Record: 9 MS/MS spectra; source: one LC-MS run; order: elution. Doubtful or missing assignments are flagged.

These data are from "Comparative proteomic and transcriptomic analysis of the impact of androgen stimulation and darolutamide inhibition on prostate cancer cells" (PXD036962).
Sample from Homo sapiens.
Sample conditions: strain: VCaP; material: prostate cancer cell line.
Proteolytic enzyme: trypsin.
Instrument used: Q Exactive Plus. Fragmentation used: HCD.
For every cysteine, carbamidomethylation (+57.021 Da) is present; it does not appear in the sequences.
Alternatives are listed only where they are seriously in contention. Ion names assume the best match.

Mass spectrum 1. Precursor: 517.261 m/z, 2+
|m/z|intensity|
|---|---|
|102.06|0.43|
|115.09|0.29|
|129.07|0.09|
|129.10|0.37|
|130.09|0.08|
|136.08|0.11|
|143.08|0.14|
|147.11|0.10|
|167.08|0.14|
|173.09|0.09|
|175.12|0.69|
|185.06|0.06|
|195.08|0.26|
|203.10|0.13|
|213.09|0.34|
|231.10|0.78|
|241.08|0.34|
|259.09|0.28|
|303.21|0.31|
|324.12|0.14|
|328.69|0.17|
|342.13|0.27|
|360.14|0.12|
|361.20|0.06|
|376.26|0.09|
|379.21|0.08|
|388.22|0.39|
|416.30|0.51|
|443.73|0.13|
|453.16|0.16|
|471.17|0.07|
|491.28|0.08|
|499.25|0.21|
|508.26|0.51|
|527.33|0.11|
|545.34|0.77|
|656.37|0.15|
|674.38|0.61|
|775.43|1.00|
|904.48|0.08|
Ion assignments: 175.12 = y1, 303.21 = y2, 416.30 = y3, 545.34 = y4, 674.38 = y5, 775.43 = y6, 388.22 = y6(2+), 904.48 = y7, 259.09 = b2, 360.14 = b3, 527.33 = y4-18, 656.37 = y5-18, 328.69 = y5-18(2+), 379.21 = y6-18(2+), 443.73 = y7-18(2+), 241.08 = b2-18, 342.13 = b3-18, 471.17 = b4-18, 102.06 = a1, 231.10 = a2, 508.26 = prec-18(2+)
Peptide: EETEELKR 0.99
Bonds covered: 7 of 7; Organism: Homo sapiens; Neutral mass: 1032.507 Da

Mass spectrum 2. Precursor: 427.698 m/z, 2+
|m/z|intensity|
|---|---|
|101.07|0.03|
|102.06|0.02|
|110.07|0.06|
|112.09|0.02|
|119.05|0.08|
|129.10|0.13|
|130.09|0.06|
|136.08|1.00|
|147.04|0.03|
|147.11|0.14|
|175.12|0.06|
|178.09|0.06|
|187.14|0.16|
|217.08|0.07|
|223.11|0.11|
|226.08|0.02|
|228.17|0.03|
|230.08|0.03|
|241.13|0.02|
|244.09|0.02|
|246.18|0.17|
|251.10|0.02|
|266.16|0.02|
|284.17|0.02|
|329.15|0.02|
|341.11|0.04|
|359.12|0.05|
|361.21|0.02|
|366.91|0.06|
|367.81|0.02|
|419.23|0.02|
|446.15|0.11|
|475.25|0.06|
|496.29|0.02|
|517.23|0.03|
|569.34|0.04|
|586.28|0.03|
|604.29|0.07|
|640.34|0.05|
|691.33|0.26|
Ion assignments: 147.11 = y1, 246.18 = y2, 361.21 = y3, 475.25 = y4, 604.29 = y5, 691.33 = y6, 251.10 = b2, 129.10 = y1-18, 130.09 = y1-17, 228.17 = y2-18, 586.28 = y5-18, 223.11 = a2, 217.08 = internal-SE, 226.08 = internal-EN-18, 230.08 = internal-ND, 244.09 = internal-EN, 329.15 = internal-NDV, 341.11 = internal-END-18, 359.12 = internal-END, 446.15 = internal-SEND, 102.06 = imm(E), 136.08 = imm(Y)
Peptide: YSENDVK 0.99
Bonds covered: 6 of 6; Organism: Homo sapiens; Neutral mass: 853.381 Da

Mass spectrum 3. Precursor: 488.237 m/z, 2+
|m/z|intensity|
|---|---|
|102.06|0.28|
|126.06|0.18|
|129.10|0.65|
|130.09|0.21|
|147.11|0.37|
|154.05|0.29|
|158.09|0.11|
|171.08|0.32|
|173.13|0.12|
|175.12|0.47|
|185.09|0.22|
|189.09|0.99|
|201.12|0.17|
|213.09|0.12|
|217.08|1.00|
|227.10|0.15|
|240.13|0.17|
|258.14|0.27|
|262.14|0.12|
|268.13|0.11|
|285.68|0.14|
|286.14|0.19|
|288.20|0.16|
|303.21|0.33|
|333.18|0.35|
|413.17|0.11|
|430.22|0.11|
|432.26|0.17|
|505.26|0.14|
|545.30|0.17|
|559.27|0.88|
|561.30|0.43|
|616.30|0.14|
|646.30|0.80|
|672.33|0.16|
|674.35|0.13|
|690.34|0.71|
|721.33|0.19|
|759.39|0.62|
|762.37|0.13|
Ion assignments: 147.11 = y1, 333.18 = y3, 559.27 = y5, 646.30 = y6, 759.39 = y7, 217.08 = b2, 129.10 = y1-18, 130.09 = y1-17, 258.14 = y2-18, 189.09 = a2, 173.13 = internal-IS-28, 185.09 = internal-SP, 201.12 = internal-IS, 227.10 = internal-PE, 413.17 = internal-PEGE, 102.06 = imm(E)
Peptide: SEISPEGEK 0.99
Bonds covered: 5 of 8; Organism: Homo sapiens; Neutral mass: 974.459 Da

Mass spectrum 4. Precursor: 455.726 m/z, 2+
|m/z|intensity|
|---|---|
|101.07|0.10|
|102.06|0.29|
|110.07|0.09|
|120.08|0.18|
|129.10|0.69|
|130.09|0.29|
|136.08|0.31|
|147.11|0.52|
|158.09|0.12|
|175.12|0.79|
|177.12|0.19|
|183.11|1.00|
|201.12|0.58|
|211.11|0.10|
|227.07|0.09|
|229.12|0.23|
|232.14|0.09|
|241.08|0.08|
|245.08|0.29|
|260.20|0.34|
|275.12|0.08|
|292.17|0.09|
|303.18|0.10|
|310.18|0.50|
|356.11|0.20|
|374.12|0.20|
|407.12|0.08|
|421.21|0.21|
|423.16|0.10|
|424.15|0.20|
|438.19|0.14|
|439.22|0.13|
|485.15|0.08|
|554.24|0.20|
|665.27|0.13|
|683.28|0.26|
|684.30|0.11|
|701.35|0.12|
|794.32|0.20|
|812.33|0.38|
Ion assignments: 147.11 = y1, 439.22 = y3, 554.24 = y4, 683.28 = y5, 129.10 = y1-18, 130.09 = y1-17, 421.21 = y3-18, 665.27 = y5-18, 102.06 = imm(E), 136.08 = imm(Y)
Peptide: KVEDYEK 0.55; KVEDEYK 0.30; other 0.15
Neutral mass: 909.437 Da

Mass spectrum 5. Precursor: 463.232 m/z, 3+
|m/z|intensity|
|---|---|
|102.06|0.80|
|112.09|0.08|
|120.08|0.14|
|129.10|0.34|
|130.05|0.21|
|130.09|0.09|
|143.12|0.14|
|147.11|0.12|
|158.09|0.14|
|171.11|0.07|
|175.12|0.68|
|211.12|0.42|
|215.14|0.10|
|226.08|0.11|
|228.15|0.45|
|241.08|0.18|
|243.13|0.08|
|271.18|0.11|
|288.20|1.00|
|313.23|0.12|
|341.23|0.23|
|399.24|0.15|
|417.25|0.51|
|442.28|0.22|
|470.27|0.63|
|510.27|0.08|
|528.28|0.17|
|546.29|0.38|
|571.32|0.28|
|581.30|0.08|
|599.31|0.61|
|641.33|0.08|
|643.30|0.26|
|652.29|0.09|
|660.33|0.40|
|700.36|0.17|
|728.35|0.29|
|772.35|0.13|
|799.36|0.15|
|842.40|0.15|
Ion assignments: 175.12 = y1, 288.20 = y2, 417.25 = y3, 546.29 = y4, 660.33 = y5, 228.15 = b2, 341.23 = b3, 470.27 = b4, 599.31 = b5, 728.35 = b6, 842.40 = b7, 158.09 = y1-17, 271.18 = y2-17, 399.24 = y3-18, 528.28 = y4-18, 643.30 = y5-17, 772.35 = y6-17, 211.12 = b2-17, 581.30 = b5-18, 313.23 = a3, 442.28 = a4, 571.32 = a5, 700.36 = a6, 215.14 = internal-LE-28, 243.13 = internal-LE, 102.06 = imm(E), 112.09 = imm(R-17)
Peptide: ARLEEENEELR 0.99
Bonds covered: 9 of 10; Organism: Homo sapiens; Neutral mass: 1386.674 Da

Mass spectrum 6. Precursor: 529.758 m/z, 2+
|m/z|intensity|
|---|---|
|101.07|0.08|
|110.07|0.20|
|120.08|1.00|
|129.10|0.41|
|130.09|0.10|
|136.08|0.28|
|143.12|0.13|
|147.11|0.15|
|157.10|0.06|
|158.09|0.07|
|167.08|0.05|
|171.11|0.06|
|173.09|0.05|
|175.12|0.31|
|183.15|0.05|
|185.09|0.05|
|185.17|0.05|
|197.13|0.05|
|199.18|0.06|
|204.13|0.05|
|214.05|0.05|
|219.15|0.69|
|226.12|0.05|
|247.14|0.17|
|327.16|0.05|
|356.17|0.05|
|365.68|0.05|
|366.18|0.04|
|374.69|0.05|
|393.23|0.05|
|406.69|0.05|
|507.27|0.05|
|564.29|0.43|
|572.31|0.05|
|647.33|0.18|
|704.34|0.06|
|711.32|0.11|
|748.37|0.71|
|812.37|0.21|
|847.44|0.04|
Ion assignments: 175.12 = y1, 393.23 = y3, 507.27 = y4, 564.29 = y5, 711.32 = y6, 356.17 = y6(2+), 812.37 = y7, 406.69 = y7(2+), 247.14 = b2, 158.09 = y1-17, 647.33 = y6-64, 748.37 = y7-64, 374.69 = y7-64(2+), 847.44 = y8-64, 219.15 = a2, 120.08 = imm(F)
Peptide: FVTM[Oxidation]GNFAR 0.99
Bonds covered: 6 of 8; Organism: Homo sapiens; Neutral mass: 1057.501 Da

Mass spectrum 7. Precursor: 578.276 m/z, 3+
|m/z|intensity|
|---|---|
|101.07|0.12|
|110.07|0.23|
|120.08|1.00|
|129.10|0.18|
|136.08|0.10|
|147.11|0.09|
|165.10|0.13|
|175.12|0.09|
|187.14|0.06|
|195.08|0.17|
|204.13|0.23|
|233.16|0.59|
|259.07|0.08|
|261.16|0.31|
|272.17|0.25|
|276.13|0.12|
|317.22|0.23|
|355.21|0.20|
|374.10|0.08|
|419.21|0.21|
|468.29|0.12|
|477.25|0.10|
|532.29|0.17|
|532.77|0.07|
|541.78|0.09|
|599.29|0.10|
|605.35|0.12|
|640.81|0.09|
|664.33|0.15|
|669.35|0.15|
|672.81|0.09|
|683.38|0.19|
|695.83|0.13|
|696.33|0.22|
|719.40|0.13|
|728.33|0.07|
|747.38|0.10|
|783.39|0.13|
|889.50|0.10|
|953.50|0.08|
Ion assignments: 175.12 = y1, 272.17 = y2, 419.21 = y3, 532.29 = y4, 669.35 = y5, 783.39 = y6, 953.50 = y8, 477.25 = y8(2+), 541.78 = y9(2+), 599.29 = y10(2+), 672.81 = y11(2+), 261.16 = b2, 355.21 = y3-64, 468.29 = y4-64, 605.35 = y5-64, 719.40 = y6-64, 889.50 = y8-64, 532.77 = y9-18(2+), 640.81 = y11-64(2+), 728.33 = y12-17(2+), 233.16 = a2, 276.13 = internal-FQ, 101.07 = imm(Q), 110.07 = imm(H), 120.08 = imm(F)
Peptide: IFQM[Oxidation]DEGLNHIM[Oxidation]PR 0.99
Bonds covered: 11 of 13; Organism: Homo sapiens; Neutral mass: 1731.806 Da

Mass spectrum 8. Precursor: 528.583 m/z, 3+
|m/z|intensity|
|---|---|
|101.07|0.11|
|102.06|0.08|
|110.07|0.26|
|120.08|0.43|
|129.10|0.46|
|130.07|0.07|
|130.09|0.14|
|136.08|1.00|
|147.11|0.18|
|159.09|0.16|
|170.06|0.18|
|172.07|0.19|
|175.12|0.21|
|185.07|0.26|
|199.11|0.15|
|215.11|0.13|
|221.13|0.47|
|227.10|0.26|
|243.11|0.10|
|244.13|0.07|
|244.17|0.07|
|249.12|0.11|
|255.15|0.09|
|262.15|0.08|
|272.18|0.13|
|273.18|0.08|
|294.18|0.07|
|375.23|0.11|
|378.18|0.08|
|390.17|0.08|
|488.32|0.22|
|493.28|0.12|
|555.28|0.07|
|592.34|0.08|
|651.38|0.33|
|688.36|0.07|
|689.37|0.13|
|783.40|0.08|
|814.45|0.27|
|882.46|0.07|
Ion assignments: 175.12 = y1, 249.12 = b2, 783.40 = y6-64, 882.46 = y7-64, 221.13 = a2, 390.17 = internal-YPE, 101.07 = imm(Q), 102.06 = imm(E), 110.07 = imm(H), 120.08 = imm(F), 136.08 = imm(Y)
Peptide: TFYPEVLM[Oxidation]M[Oxidation]HQR 0.45; GGGESPNSRGTGEPGPK 0.15; other 0.40
Neutral mass: 1582.727 Da

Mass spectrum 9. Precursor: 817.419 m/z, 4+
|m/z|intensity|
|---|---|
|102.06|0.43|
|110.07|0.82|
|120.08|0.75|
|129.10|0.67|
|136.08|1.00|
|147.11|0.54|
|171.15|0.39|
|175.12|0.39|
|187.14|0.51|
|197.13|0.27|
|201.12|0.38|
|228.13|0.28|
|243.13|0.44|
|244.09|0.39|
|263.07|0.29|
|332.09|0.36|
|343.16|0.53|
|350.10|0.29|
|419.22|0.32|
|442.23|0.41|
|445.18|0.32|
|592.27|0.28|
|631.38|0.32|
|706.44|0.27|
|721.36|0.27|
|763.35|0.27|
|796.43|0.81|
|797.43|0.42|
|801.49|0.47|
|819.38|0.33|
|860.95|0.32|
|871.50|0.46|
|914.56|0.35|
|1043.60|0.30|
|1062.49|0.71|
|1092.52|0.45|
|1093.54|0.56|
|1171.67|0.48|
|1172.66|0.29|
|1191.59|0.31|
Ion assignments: 147.11 = y1, 871.50 = y7, 796.43 = y14(2+), 860.95 = y15(2+), 592.27 = b5, 763.35 = b7, 1062.49 = b10, 1092.52 = b20(2+), 129.10 = y1-18, 102.06 = imm(E), 110.07 = imm(H), 136.08 = imm(Y)
Peptide: YPM[Oxidation]ALGNLADLEELEPTPGRPDPLTLYHK 0.90
Bonds covered: 8 of 28; Organism: Homo sapiens; Neutral mass: 3265.647 Da